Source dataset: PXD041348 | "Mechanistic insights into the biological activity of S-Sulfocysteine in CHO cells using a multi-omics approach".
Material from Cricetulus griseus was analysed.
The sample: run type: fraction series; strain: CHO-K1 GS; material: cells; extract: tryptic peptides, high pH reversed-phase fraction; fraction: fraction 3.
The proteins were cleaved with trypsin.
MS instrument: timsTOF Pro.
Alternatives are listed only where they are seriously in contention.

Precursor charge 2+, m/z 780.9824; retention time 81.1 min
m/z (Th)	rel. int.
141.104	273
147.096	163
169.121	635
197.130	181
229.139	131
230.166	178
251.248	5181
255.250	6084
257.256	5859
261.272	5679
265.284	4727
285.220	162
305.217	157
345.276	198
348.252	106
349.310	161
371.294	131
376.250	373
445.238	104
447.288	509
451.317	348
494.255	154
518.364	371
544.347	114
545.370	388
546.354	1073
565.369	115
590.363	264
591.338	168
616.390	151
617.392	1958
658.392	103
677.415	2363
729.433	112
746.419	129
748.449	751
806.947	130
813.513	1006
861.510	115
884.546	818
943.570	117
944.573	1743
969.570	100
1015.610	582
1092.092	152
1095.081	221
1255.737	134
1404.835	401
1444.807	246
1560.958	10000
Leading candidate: [+304.2071]-AAVAPVAPEK[+304.2071] (prob. 99%)
Mods: a TMTpro tag on the N-terminus and a TMTpro tag on K10; Error: -1.9 ppm; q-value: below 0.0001
Peaks accounted for: 451.32 y1, 677.42 y3, 748.45 y4, 944.57 y6, 1015.61 y7, 376.25 b1, 447.29 b2, 546.35 b3, 617.39 b4, 813.51 b6, 884.55 b7, 348.25 a1, 518.36 a3, 1560.96 precursor